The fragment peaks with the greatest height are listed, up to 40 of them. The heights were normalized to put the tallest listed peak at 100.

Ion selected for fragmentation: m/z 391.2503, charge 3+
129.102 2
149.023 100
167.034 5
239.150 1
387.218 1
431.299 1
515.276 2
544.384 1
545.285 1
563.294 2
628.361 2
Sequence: RVMQIIVKGK (90%)
Modified residues: none
Theoretical neutral mass: 1170.7271 Da
Explained intensity: 9%
Bond coverage: 4 of 9
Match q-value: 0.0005
Protein: Protein kinase C theta type (PRKCQ, Q04759)
Taxon: Homo sapiens
Neutral mass: 1170.729 Da
Matched peaks:
129.102 2 y1-H2O
149.023 100 ?
167.034 5 ?
239.150 1 b2-NH3
387.218 1 b3
431.299 1 y4
515.276 2 b4
544.384 1 y5
545.285 1 ?
563.294 2 ?
628.361 2 b5

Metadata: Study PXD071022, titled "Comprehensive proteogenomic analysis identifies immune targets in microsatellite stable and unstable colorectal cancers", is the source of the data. The origin of the sample is Homo sapiens. Sample conditions: material: primary tumor tissue (colon); clinical group: gastrointestinal stromal tumor; extract: HLA class I peptides (W6/32 immunoprecipitation). Take into account that no protease digestion was applied to these peptides. Instrument for these spectra: Orbitrap Ascend.